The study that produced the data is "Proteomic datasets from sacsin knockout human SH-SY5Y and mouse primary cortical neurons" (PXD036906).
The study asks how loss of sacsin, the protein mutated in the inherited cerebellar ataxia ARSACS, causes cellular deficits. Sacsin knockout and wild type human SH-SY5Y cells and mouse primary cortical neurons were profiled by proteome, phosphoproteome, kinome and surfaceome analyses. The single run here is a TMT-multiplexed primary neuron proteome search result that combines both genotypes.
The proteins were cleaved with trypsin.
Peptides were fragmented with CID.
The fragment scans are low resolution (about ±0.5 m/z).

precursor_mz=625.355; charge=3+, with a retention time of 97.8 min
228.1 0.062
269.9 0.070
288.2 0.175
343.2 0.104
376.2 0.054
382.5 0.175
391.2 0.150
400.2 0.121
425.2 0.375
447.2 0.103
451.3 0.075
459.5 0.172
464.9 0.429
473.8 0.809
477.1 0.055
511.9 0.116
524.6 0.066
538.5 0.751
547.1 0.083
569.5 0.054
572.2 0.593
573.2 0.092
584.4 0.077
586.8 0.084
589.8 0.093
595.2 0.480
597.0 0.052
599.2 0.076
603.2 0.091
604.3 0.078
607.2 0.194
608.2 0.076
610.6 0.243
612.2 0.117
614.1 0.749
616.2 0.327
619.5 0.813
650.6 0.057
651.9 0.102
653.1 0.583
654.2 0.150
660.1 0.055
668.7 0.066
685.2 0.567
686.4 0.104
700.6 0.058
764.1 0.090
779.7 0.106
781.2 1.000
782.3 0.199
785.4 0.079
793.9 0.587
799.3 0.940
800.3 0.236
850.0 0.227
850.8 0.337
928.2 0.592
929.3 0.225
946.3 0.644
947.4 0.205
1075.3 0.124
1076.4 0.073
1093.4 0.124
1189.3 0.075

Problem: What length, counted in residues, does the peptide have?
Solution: Residue count: 13.

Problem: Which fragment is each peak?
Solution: y2 at 288.2, b4^2+ at 343.2, y6^2+ at 391.2, b5^2+ at 400.2, y3 at 425.2, y7^2+ at 464.9, b6^2+ at 473.8, b7^2+ at 547.1, b3 at 572.2, b3 isotope at 573.2, y9^2+ at 595.2, precursor-H2O^3+ at 619.5, y10^2+ at 651.9, y5 at 653.1, y5 isotope at 654.2, b9^2+ at 668.7, b4 at 685.2, b4 isotope at 686.4, y6 at 781.2, b11^2+ at 793.9, b5 at 799.3, b5 isotope at 800.3, b12^2+ at 850.8, y7 at 928.2, y7 isotope at 929.3, b6 at 946.3, b6 isotope at 947.4, y8 at 1075.3, y8 isotope at 1076.4, b7 at 1093.4, y9 at 1189.3

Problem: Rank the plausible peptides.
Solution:
1. (tmt)-QTLLNFFQDLHIR 99%

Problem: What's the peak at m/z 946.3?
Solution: m/z 946.3 is b6: the first 6 residues (QTLLNF), charge 1+.

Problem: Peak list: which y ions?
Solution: y2, y3, y5, y6, y7, y8, y9 and y10.